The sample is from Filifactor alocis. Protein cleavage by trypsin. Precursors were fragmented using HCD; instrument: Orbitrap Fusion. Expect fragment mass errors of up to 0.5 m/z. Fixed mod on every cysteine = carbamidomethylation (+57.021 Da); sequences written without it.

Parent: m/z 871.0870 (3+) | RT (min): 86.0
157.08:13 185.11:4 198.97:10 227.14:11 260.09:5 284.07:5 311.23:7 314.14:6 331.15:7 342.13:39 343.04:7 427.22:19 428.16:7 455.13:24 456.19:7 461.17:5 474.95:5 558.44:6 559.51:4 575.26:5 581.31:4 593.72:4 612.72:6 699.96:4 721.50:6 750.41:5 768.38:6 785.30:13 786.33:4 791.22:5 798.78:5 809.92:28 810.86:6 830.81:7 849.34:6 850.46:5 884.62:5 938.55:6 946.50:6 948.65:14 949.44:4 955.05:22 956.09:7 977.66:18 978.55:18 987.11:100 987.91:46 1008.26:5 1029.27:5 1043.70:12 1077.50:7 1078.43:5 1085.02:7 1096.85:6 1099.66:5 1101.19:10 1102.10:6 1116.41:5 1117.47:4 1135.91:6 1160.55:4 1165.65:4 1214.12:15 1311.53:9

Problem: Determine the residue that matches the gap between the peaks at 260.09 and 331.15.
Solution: The separation is 71.06, consistent with alanine (A) at residue mass 71.04.

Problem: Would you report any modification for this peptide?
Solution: Yes. Modification list: oxidation on M18.

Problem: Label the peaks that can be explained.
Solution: 260.09: y2, 331.15: y3, 581.31: y5, 785.30: y7, 1077.50: y9, 612.72: y10++, 1311.53: y11, 699.96: y12++, 938.55: y16++, 987.11: y17++, 1043.70: y18++, 1101.19: y19++, 1165.65: y20++, 1214.12: y21++, 809.92: y21+++, 185.11: b2, 314.14: y3-NH3, 427.22: y4-NH3, 157.08: a2, 428.16: y4-NH3 iso1, 786.33: y7 iso1, 1078.43: y9 iso1

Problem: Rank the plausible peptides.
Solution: AIPEDIPSEFNSSFEYGM[Oxidation]HLALK (prob. 0.99)